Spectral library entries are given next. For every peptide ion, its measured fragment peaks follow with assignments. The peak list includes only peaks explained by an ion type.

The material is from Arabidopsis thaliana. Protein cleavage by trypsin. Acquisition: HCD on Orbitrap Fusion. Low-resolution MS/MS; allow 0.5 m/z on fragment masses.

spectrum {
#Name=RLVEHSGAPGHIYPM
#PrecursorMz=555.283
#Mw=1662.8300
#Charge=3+
|| Peak m/z || Relative || annotation ||
|| 247.13 || 0.71 || y2 ||
|| 318.26 || 0.08 || b5^2 ||
|| 381.51 || 0.29 || b7-H2O^2 or b11^3 ||
|| 410.24 || 0.07 || y3 ||
|| 425.74 || 0.08 || b8^2 ||
|| 498.44 || 0.14 || b4 ||
|| 499.38 || 0.04 || b4+i ||
|| 502.77 || 0.19 || b10^2 ||
|| 571.58 || 1.00 || b11^2 ||
|| 627.93 || 0.16 || b12^2 ||
|| 635.44 || 0.03 || b5 ||
|| 814.65 || 0.03 || y7 ||
|| 850.73 || 0.18 || b8 ||
|| 851.56 || 0.09 || b8+i ||
|| 1004.76 || 0.11 || b10 ||
}
Estimated confidence: 99%